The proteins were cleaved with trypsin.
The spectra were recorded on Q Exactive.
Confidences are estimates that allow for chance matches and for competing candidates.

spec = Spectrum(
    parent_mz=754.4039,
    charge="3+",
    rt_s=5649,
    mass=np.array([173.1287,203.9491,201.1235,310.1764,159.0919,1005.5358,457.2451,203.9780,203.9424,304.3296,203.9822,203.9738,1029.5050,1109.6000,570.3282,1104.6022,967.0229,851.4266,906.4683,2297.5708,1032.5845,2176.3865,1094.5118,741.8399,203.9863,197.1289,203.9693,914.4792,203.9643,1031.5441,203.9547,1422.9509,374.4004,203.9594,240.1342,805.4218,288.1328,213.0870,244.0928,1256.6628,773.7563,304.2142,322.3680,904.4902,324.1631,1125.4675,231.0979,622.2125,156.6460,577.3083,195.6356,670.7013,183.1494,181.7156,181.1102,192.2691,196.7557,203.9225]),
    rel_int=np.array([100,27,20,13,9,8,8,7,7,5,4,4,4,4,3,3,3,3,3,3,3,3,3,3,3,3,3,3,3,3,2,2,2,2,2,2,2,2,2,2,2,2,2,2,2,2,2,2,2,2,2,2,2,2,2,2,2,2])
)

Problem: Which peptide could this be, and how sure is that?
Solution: SIETFTRAVVKDGTWIFYK
How sure: 0.99

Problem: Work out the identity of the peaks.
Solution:
159.0919 immonium W
173.1287 a2
201.1235 b2
213.0870 int(ET-18)
231.0979 int(ET)
288.1328 int(TW)
310.1764 y2
457.2451 y3
570.3282 y4
906.4683 b8
914.4792 y7
1005.5358 b9
1029.5050 y8
1104.6022 b10
1256.6628 y10

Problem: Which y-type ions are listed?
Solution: y2, y3, y4, y7, y8 and y10.

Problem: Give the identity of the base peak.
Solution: Identity of m/z 173.1287: a2 - the first 2 residues (SI), charge 1+, minus CO.